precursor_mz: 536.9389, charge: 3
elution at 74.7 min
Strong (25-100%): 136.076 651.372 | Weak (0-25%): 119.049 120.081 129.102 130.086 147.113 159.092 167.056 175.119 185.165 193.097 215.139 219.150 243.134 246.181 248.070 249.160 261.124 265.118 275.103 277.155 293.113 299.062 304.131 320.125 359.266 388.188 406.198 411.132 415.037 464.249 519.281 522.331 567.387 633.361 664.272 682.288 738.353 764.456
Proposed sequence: SC[Carbamidomethyl]YLTGYLEYLVK
Match confidence: 0.99
Alternatives: none
Mods: carbamidomethylation on C2; Theoretical neutral mass: 1607.7905 Da; Observed mass: 1607.795 Da; Order not fixed by the main ion series: S1-C2, L4-G6
Peak annotations: 129.102 [y1-H2O]; 130.086 [y1-NH3]; 136.076 [immonium Y]; 147.113 [y1]; 215.139 [internal LT]; 243.134 [internal LE]; 246.181 [y2]; 248.070 [b2]; 249.160 [internal YL-CO]; 265.118 [internal EY-CO]; 275.103 [internal EY-H2O]; 277.155 [internal YL]; 293.113 [internal EY]; 359.266 [y3]; 388.188 [internal YLE-H2O]; 406.198 [internal YLE]; 411.132 [b3]; 519.281 [internal LEYL]; 522.331 [y4]; 633.361 [y5-H2O]; 651.372 [y5]; 664.272 [b6-H2O]; 682.288 [b6]; 764.456 [y6]

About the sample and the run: Proteolytic enzyme: trypsin. Fragmentation | HCD.